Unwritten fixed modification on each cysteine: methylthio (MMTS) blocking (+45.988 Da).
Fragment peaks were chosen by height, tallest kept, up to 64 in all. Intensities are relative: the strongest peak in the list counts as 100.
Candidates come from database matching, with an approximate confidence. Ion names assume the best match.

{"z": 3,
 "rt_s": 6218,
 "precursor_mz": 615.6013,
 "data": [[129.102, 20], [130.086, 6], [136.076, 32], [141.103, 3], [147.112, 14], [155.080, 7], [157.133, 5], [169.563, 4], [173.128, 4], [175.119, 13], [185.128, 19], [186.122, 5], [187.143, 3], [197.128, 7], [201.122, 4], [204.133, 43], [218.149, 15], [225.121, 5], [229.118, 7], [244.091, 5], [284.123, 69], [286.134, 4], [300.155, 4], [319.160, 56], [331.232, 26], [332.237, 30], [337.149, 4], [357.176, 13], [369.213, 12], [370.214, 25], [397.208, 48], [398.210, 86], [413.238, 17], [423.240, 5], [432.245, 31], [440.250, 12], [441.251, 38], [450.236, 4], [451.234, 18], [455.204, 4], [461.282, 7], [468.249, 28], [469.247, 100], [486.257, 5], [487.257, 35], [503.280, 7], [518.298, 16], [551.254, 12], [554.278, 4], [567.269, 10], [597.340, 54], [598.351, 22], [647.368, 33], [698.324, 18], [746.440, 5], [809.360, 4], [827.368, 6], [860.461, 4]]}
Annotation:
  175.119 y1
  551.254 y4
  698.324 y5
  827.368 y6
  455.204 b4
  554.278 b5
  809.360 y6-H2O
  136.076 imm Y
Possible sequences: {"AHM[Oxidation]VVEDGYEFFNDR": "good"}
Chemical formula: C81H113N21O27S | Matched intensity: 9% | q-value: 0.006 | Order not shown by the fragments: A1-V4, E6-Y9, F12-D14

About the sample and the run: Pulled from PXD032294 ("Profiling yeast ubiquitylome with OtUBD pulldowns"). Derived from Saccharomyces cerevisiae. Sample conditions: material: whole cell lysate, affinity pulldown eluate; medium: YPD; time: mid-exponential phase. The proteins were cleaved with trypsin. Measured on Q Exactive.